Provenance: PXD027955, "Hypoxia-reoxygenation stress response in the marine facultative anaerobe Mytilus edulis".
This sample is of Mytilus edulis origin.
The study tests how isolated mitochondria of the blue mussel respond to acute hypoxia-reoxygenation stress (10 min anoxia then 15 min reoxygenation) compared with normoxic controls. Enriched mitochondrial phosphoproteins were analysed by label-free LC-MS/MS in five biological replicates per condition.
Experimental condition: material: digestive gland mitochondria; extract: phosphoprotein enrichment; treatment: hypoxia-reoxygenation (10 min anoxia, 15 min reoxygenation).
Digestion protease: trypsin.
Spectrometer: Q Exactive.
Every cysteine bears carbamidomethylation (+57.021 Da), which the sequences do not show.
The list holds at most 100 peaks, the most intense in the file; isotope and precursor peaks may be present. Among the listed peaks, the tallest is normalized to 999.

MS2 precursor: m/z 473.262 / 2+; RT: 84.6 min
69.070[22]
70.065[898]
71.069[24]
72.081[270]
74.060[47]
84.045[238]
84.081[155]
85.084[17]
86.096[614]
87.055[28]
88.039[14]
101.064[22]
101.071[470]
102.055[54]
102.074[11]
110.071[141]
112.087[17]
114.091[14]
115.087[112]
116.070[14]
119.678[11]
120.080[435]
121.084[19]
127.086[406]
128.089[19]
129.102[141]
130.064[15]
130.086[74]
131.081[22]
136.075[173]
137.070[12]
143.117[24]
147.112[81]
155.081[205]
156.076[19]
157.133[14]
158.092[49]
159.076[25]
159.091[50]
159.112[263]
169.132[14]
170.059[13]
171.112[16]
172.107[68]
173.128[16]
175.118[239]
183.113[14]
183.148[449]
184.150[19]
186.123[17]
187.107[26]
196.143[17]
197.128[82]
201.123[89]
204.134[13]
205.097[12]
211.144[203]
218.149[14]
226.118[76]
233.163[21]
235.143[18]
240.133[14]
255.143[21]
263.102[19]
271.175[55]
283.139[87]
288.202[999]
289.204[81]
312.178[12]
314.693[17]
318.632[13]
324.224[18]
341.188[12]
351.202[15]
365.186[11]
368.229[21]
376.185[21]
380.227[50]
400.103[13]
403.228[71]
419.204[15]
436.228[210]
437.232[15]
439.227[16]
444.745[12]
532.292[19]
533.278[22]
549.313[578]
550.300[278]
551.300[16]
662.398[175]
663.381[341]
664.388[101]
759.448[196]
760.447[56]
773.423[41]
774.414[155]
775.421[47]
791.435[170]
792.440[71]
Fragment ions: 70.065 immonium P, 71.069 immonium P 13C, 84.045 immonium Q-17, 86.096 immonium L/I, 88.039 immonium D, 101.071 immonium Q, 102.074 immonium Q 13C, 112.087 immonium R-17, 120.080 immonium F, 121.084 immonium F 13C, 127.086 a2, 128.089 a2 13C, 137.070 b2-18, 155.081 b2, 158.092 y1-17, 175.118 y1, 226.118 PQ internal, 255.143 a3, 263.102 FD internal, 271.175 y2-17, 283.139 b3, 288.202 y2, 289.204 y2 13C, 376.185 LFD internal, 403.228 y3, 444.745 y7(2+), 550.300 y4, 551.300 y4 13C, 663.381 y5, 664.388 y5 13C, 773.423 y6-18, 774.414 y6-17, 775.421 y6-17 13C, 791.435 y6, 792.440 y6 13C
Putative peptide: GPQLFDLR
Match confidence: almost certain
Close rivals: none
PTMs: none
Elemental formula: C43H68N12O12
Calculated monoisotopic mass: 944.5080 Da
Intensity explained: 59%
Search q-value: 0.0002
Observed mass: 944.509 Da
Order not fixed by the main ion series: none
Probable second peptide in the scan: SVPIIGFGR (2+, m/z 473.28): 187.107 b2, 436.228 y4, 549.313 y5, 662.398 y6, 759.448 y7